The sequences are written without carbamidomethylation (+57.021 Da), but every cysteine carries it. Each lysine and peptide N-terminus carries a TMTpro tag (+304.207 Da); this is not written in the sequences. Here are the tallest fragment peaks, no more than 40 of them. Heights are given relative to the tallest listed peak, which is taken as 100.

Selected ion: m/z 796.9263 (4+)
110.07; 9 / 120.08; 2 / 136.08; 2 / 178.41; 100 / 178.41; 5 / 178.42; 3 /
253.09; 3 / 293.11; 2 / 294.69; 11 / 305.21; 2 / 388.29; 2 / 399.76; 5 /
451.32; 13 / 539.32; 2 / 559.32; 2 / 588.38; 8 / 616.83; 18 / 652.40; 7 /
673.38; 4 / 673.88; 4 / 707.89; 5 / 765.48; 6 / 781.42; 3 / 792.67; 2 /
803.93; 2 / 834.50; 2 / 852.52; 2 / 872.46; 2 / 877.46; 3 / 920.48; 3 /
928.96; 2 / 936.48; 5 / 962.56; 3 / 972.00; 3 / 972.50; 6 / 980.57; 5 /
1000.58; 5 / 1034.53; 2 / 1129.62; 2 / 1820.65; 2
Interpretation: FSLLSQHDISFYEALESDPLHK (firm, 99%)
Modifications: only the fixed ones | Elemental formula: C134[13C]14H224N30[15N]4O43 | Monoisotopic mass: 3183.6738 Da | Bond coverage: 15 of 21 | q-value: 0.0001 | Protein: 2',5'-phosphodiesterase 12 (PDE12, Q6L8Q7) | Species: Homo sapiens
Fragment annotation: [(616.83, "b8++"), (451.32, "y1"), (294.69, "y2++"), (110.07, "Imm-H"), (588.38, "y2"), (652.40, "b3"), (972.50, "b14++ iso1"), (765.48, "b4"), (980.57, "b6"), (707.89, "b10-H2O++"), (399.76, "y4++"), (936.48, "b13++"), (1000.58, "y6"), (673.88, "b9++ iso1"), (673.38, "b9++"), (920.48, "y13++"), (972.00, "b14++"), (962.56, "b6-H2O"), (253.09, "internal-HD"), (781.42, "b11-H2O++"), (305.21, "whole tag"), (1129.62, "y7"), (852.52, "b5"), (136.08, "Imm-Y"), (120.08, "Imm-F"), (539.32, "b2"), (792.67, "parent-NH3++++"), (1034.53, "y15++"), (834.50, "b5-H2O"), (559.32, "b7++"), (293.11, "internal-YE")]

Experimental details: The sample originates from Homo sapiens. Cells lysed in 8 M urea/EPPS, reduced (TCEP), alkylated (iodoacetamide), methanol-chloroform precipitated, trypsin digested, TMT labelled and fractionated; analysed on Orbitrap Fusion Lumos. Proteolytic enzyme: trypsin. Measured on Orbitrap Fusion Lumos (HCD).